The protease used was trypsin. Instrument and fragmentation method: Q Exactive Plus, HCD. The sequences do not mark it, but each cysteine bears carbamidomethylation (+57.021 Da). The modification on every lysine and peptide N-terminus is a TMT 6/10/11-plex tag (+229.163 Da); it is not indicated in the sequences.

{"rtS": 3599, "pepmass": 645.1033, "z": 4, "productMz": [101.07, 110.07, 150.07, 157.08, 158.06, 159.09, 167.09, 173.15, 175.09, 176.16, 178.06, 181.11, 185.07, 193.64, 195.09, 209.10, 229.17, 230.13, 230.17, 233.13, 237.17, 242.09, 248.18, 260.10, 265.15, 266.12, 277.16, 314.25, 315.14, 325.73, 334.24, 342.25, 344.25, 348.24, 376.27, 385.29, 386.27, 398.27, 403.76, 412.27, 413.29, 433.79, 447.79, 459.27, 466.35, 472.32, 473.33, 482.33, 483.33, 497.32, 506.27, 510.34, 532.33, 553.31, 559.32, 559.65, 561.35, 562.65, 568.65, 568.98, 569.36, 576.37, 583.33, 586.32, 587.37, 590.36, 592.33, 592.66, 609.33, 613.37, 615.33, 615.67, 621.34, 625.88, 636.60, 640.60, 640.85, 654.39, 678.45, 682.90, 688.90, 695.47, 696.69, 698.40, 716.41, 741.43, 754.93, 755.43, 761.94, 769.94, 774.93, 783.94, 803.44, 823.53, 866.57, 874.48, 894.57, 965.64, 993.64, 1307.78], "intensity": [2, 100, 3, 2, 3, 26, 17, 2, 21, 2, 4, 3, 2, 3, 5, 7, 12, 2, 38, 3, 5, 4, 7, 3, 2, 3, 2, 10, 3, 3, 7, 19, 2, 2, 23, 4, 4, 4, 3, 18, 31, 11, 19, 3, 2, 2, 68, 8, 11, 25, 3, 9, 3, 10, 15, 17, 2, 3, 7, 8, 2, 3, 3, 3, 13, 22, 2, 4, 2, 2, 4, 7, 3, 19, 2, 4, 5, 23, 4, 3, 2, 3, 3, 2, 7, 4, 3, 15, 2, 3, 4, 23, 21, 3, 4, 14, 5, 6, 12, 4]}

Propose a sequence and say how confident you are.
RIPVQAVWAGW(+15.99)GHASENPK - strong, 90%

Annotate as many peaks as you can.
immonium Q	101.07
immonium H	110.07
immonium W	159.09
int GH-CO	167.09
int HA-CO	181.11
b(1)++	193.64
int GH	195.09
int HA	209.10
tag ion	230.17
y(2)++	237.17
int GW(+15.99)	260.10
int GHA	266.12
int WAG	315.14
b(4)++	348.24
y(1)	376.27
b(1)	386.27
b(5)-NH3++	403.76
b(5)++	412.27
b(6)++	447.79
y(2)	473.33
b(2)-NH3	482.33
b(7)++	497.32
y(7)++	506.27
b(13)+++	568.65
b(13)+++ isotope	568.98
y(3)-H2O	569.36
y(3)	587.37
b(8)++	590.36
b(14)+++	592.33
b(14)+++ isotope	592.66
b(15)+++	621.34
b(9)++	625.88
p-H2O++++	640.60
p-NH3++++	640.85
b(10)++	654.39
b(4)-NH3	678.45
b(4)	695.47
y(4)-H2O	698.40
y(4)	716.41
b(11)++	755.43
b(12)-H2O++	774.93
b(12)++	783.94
y(5)	803.44
b(5)	823.53
a(6)	866.57
y(6)	874.48
b(6)	894.57
a(7)	965.64
b(7)	993.64
b(10)	1307.78

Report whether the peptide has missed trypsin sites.
1 in total, after R1.

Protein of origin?
Acetyl-CoA carboxylase 1 (Acaca, Q5SWU9), residues 198 to 216; the same sequence is also encoded elsewhere (other genes: 1).

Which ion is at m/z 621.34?
The annotation at m/z 621.34 is b(15)+++, which stands for the first 15 residues (RIPVQAVWAGWGHAS), charge 3+.